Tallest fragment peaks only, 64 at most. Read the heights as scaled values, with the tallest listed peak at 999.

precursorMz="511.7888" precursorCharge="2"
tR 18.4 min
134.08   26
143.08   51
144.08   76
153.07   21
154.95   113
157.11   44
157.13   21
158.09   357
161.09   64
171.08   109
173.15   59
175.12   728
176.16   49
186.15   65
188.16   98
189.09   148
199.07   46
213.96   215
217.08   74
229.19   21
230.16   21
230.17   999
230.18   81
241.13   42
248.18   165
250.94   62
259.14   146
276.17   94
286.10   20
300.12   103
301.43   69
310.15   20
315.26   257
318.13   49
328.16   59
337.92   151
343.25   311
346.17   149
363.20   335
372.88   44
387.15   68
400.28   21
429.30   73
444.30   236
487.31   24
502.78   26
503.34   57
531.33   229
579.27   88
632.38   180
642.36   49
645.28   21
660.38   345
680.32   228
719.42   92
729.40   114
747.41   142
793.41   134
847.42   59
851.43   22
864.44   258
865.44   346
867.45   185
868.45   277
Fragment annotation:
| m/z | ion |
|---|---|
| 175.12 | y1 |
| 276.17 | y2 |
| 363.20 | y3 |
| 579.27 | y5 |
| 680.32 | y6 |
| 343.25 | b1 |
| 444.30 | b2 |
| 531.33 | b3 |
| 660.38 | b4 |
| 747.41 | b5 |
| 157.11 | y1-18 |
| 158.09 | y1-17 |
| 259.14 | y2-17 |
| 346.17 | y3-17 |
| 642.36 | b4-18 |
| 729.40 | b5-18 |
| 315.26 | a1 |
| 503.34 | a3 |
| 632.38 | a4 |
| 719.42 | a5 |
| 502.78 | precursor-18^2 |
| 161.09 | internal TS-28 |
| 171.08 | internal TS-18 |
| 189.09 | internal TS |
| 199.07 | internal SE-18 |
| 217.08 | internal SE |
| 300.12 | internal TSE-18 |
| 318.13 | internal TSE |
| 230.17 | whole tag |
Candidate: [+229.1629]-ITSESTR - 99%
Formula: C39[13C]4H76N11[15N]O16; Matched intensity: 66%; Cleavages seen: 6 of 6; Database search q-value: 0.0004; From protein: Centriolar coiled-coil protein of 110 kDa (Ccp110, Q7TSH4); Protein's organism: Mus musculus; Precursor neutral mass: 1021.563 Da; Residues the ladder does not order: none

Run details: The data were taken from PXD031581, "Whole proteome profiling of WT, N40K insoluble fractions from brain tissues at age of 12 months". The sample was obtained from Mus musculus. Experimental condition: run type: fraction series; material: hippocampus; time: 12 months of age; extract: RIPA-insoluble fraction (8 M urea, 2% SDS); tmt mix: wild type and N40K transgenic; fraction: 34. Cleaved with trypsin. Fragment spectra were generated by HCD and measured on Q Exactive HF.